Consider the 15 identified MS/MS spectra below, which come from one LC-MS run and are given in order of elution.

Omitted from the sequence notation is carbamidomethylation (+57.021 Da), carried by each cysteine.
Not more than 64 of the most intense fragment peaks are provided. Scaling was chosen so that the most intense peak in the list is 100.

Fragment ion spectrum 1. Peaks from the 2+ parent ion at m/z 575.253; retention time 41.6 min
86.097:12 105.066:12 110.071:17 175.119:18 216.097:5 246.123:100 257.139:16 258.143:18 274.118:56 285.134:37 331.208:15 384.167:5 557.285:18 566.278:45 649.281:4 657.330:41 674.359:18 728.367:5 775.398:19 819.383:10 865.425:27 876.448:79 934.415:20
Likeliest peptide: SQDGLTEDER, probable
Mods: none | Molecular formula: C44H72N14O22 | Protein's organism: Pseudomonas putida | Observed mass: 1148.491 Da
Marked peaks: y8 = 934.415; y1 = 175.119; immonium L/I = 86.097; y7 = 819.383; b2 = 216.097; y5 = 649.281

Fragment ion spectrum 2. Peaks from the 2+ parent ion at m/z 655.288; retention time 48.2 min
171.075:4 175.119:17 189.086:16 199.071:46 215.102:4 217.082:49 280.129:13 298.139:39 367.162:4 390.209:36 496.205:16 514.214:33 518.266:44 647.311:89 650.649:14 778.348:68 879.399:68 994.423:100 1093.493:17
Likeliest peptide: ESVDTMEQSQR, secure
Mods: none | Molecular formula: C50H84N16O23S | Protein's organism: Pseudomonas putida | Observed mass: 1308.561 Da
Marked peaks: y8 = 994.423; y5 = 647.311; y6 = 778.348; y7 = 879.399; b2 = 217.082; b2-H2O = 199.071; y4 = 518.266; b3-H2O = 298.139; y3 = 390.209; b5-H2O = 514.214; y1 = 175.119; y9 = 1093.493; a2 = 189.086; VD internal = 215.102

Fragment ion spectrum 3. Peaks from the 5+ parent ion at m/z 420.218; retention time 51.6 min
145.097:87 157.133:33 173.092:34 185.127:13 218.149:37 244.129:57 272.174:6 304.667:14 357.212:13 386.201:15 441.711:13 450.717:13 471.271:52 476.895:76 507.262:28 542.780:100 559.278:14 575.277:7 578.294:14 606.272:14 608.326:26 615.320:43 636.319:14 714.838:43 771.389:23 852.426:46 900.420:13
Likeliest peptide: SGVIQAISSHHQPHERDAK, probable
Mods: none | Molecular formula: C88H141N31O29 | Observed mass: 2096.054 Da
Marked peaks: y12+++ = 476.895; b3 = 244.129; y4-H2O = 471.271; y7 = 852.426; y12++ = 714.838; y2 = 218.149; AI-CO internal = 157.133; y9++ = 559.278; AI internal = 185.127; b4 = 357.212

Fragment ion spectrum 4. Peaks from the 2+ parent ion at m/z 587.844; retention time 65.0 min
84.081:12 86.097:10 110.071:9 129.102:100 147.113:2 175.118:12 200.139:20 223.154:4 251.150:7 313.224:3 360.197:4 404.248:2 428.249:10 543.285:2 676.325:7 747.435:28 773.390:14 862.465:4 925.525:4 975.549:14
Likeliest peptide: AKLDPFVKEK, secure
Mods: none | Molecular formula: C55H91N13O15 | Protein's organism: Pseudomonas putida | Observed mass: 1173.673 Da
Marked peaks: y1-H2O = 129.102; y6 = 747.435; b2 = 200.139; y8 = 975.549; immonium K-NH3 = 84.081; immonium L/I = 86.097; b4 = 428.249; y7 = 862.465; b3 = 313.224; y1 = 147.113; y3 = 404.248

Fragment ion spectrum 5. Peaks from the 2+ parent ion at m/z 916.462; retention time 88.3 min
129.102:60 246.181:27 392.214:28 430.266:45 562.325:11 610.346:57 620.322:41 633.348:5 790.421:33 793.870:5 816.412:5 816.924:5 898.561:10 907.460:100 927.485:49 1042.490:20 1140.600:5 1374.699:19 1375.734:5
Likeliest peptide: EAKESFNVHGISTGEVK, probable
Mods: none | Molecular formula: C79H126N22O28 | Observed mass: 1830.909 Da
Marked peaks: precursor-H2O++ = 907.460; y1-H2O = 129.102; y9 = 927.485; y6 = 620.322; y8 = 790.421; y2 = 246.181; b9 = 1042.490; y13 = 1374.699; y11 = 1140.600; b15++ = 793.870; y15++ = 816.412

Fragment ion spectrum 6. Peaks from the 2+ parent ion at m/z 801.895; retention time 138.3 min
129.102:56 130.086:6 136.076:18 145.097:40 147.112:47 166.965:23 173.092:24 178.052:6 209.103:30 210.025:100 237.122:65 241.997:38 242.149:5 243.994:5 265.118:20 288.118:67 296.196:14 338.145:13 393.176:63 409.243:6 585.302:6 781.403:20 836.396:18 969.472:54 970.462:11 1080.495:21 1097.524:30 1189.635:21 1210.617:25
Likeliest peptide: TYQIQGMSADVYVK, secure
Mods: none | Molecular formula: C71H111N17O23S | Protein's organism: Pseudomonas putida | Observed mass: 1601.775 Da
Marked peaks: a2 = 237.122; b3 = 393.176; y1-H2O = 129.102; y9 = 969.472; y1 = 147.112; y10 = 1097.524; y11 = 1210.617; y10-NH3 = 1080.495; b2 = 265.118; y7 = 781.403; immonium Y = 136.076; y3 = 409.243; y1-NH3 = 130.086; QI internal = 242.149

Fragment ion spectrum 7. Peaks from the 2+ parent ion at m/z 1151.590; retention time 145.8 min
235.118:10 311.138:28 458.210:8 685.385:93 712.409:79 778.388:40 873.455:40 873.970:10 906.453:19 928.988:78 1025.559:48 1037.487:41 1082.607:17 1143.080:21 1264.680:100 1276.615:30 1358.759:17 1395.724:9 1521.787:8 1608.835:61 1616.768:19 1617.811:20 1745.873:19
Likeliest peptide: FYFVHSYYINAGKPGQVVGR, probable
Mods: none | Molecular formula: C110H156N28O27 | Protein's organism: Pseudomonas putida | Observed mass: 2301.165 Da
Marked peaks: y7 = 712.409; y15 = 1608.835; y16++ = 873.455; b2 = 311.138; precursor-NH3++ = 1143.080; y16 = 1745.873; y11 = 1082.607; y13 = 1358.759; b3 = 458.210; y14 = 1521.787
Probably co-isolated: AMLEPHVQMPAAPTAAPLEQAK/2 at m/z 1151.09, with y6 = 685.385; b7 = 778.388; b8 = 906.453; y10 = 1025.559; b9 = 1037.487; y13 = 1264.680; b12 = 1276.615; y14 = 1395.724

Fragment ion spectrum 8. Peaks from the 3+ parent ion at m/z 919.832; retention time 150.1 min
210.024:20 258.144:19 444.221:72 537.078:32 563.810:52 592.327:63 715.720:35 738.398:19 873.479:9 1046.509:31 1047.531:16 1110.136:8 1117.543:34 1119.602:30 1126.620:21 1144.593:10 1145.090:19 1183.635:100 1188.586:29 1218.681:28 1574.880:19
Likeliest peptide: TGVVLGHEGIGVVQEVGPGVTSLKPGDR, probable
Mods: none | Molecular formula: C120H201N35O39 | Protein's organism: Pseudomonas putida | Observed mass: 2756.474 Da
Marked peaks: y12 = 1183.635; y4 = 444.221; y12++ = 592.327; y11++ = 563.810; b12 = 1119.602; b13 = 1218.681; y11 = 1126.620; y23++ isotope = 1145.090; b16 = 1574.880; b3 = 258.144; b15++ = 738.398; y23++ = 1144.593; y8 = 873.479

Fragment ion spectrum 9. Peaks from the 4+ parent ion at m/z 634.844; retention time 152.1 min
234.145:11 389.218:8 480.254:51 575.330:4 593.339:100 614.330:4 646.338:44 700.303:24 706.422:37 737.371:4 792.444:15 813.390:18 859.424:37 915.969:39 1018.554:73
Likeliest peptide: HTLQLILGDQYHVPFKPSVESK, probable
Mods: none | Molecular formula: C117H182N30O33 | Protein's organism: Pseudomonas putida | Observed mass: 2535.347 Da
Marked peaks: b5 = 593.339; y9 = 1018.554; b4 = 480.254; y6 = 646.338; y16++ = 915.969; b6 = 706.422; y15++ = 859.424; y2 = 234.145; b5-H2O = 575.330

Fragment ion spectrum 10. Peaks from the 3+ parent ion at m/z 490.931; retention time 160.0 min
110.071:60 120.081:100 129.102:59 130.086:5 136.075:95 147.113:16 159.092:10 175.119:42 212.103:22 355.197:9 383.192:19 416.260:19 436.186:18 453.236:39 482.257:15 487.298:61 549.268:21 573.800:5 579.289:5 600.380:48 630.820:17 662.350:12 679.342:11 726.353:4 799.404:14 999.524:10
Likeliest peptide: IPNFSLHIICEK, secure
Mods: only the fixed ones | Molecular formula: C67H107N17O18S | Protein's organism: Pseudomonas putida | Observed mass: 1469.771 Da
Marked peaks: immonium F = 120.081; immonium H = 110.071; y1-H2O = 129.102; y11+++ = 453.236; y4 = 549.268; y3 = 436.186; y10++ = 630.820; y1 = 147.113; y6 = 799.404; y5 = 662.350; y11++ = 679.342; y8 = 999.524; y9++ = 573.800; y1-NH3 = 130.086

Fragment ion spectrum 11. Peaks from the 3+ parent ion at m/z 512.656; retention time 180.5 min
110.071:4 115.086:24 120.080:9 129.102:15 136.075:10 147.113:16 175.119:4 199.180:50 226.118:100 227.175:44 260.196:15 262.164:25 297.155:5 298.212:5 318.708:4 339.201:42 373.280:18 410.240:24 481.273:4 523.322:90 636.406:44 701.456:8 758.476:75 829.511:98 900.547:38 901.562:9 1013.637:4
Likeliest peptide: ILAPQLAAGNTLLLK, secure
Mods: none | Molecular formula: C71H126N18O19 | Protein's organism: Pseudomonas putida | Observed mass: 1534.946 Da
Marked peaks: PQ internal = 226.118; y8 = 829.511; b5 = 523.322; y7 = 758.476; a2 = 199.180; b2 = 227.175; b6 = 636.406; PQL internal = 339.201; y9 = 900.547; LAPQ internal = 410.240; y3 = 373.280; y1 = 147.113; y1-H2O = 129.102; y2 = 260.196; y6 = 701.456; b3 = 298.212; APQ internal = 297.155; PQLAA internal = 481.273; y10 = 1013.637

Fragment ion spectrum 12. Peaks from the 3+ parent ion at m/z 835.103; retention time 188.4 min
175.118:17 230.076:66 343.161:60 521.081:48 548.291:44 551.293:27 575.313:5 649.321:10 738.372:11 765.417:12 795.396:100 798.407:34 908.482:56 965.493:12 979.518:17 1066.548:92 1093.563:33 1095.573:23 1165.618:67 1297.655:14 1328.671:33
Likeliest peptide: AIITREPENAMALNALGYTLADR, probable
Mods: none | Molecular formula: C108H179N31O35S | Protein's organism: Pseudomonas putida | Observed mass: 2502.287 Da
Marked peaks: y7 = 795.396; y8 = 908.482; b10++ = 548.291; b15++ = 798.407; y10 = 1093.563; b10 = 1095.573; y1 = 175.118; y9 = 979.518; b12 = 1297.655; y6 = 738.372; y5 = 575.313
Probably co-isolated: DNLYVTEATIGATFR/2 at m/z 835.92, with b2 = 230.076; b3 = 343.161; y5 = 551.293; y10 = 1066.548; y11 = 1165.618

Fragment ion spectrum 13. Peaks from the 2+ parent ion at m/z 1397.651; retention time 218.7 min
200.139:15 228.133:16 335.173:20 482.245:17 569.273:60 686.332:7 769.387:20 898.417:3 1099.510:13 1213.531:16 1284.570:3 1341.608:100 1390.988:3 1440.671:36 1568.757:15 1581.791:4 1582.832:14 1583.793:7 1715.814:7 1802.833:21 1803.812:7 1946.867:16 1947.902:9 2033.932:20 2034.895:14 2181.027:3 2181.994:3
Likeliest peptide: NLLDGTFSGSSFQVGANSNESISFGMK, secure
Mods: none | Molecular formula: C120H184N32O43S | Protein's organism: Pseudomonas putida | Observed mass: 2793.287 Da
Marked peaks: y13 = 1341.608; y5 = 569.273; y14 = 1440.671; y17 = 1802.833; y20 = 2033.932; y7 = 769.387; y3 = 335.173; y4 = 482.245; b2 = 228.133; y11 = 1213.531; y19 = 1946.867; a2 = 200.139; y15 = 1568.757; y10 = 1099.510; y16 = 1715.814; y8 = 898.417; y12 = 1284.570; y21 = 2181.027

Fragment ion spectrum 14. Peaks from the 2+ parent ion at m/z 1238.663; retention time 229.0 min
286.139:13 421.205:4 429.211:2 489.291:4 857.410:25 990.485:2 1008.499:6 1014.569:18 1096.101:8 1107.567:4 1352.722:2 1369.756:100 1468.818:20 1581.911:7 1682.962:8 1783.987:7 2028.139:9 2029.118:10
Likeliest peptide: VADYPFTTLVPNLGVVSVDRWK, probable
Mods: none | Molecular formula: C116H178N28O32 | Protein's organism: Pseudomonas putida | Observed mass: 2475.311 Da
Marked peaks: y12 = 1369.756; y13 = 1468.818; y18++ = 1014.569; b3 = 286.139; y18 = 2028.139; y15 = 1682.962; y19++ = 1096.101; y14 = 1581.911; y16 = 1783.987; b9 = 1008.499; b10 = 1107.567; y3 = 489.291; b9-H2O = 990.485; y12-NH3 = 1352.722

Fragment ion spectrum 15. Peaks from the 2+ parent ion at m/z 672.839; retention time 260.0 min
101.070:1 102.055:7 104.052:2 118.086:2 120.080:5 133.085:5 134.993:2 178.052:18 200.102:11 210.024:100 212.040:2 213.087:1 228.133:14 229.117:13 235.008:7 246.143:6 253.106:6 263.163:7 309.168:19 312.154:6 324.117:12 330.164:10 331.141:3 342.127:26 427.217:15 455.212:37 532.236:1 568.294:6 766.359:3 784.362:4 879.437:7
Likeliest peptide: (pyro)-QTELLDTLMAQV, secure
Mods: cyclisation to pyroglutamate on the N-terminus | Molecular formula: C58H97N13O21S | Protein's organism: Pseudomonas putida | Observed mass: 1343.663 Da
Marked peaks: b4 = 455.212; b3 = 342.127; a4 = 427.217; y2-H2O = 228.133; y2-NH3 = 229.117; b3-H2O = 324.117; LDT internal = 330.164; immonium E = 102.055; b8-H2O = 879.437; LDT-H2O internal = 312.154; b5 = 568.294; y2 = 246.143; b7 = 784.362; b7-H2O = 766.359; MAQ internal = 331.141; immonium M = 104.052; y1 = 118.086; b2 = 213.087; immonium Q = 101.070

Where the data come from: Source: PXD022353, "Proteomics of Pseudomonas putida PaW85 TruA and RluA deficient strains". In terms of species, the sample is from Pseudomonas putida KT2440. Sample conditions: strain: PaW85 (KT2440 isogenic); material: whole cells; genotype: rluA deletion; medium: M9 glucose + casamino acids; time: mid-log phase. The enzyme used for digestion was trypsin. Instrument = LTQ Orbitrap XL.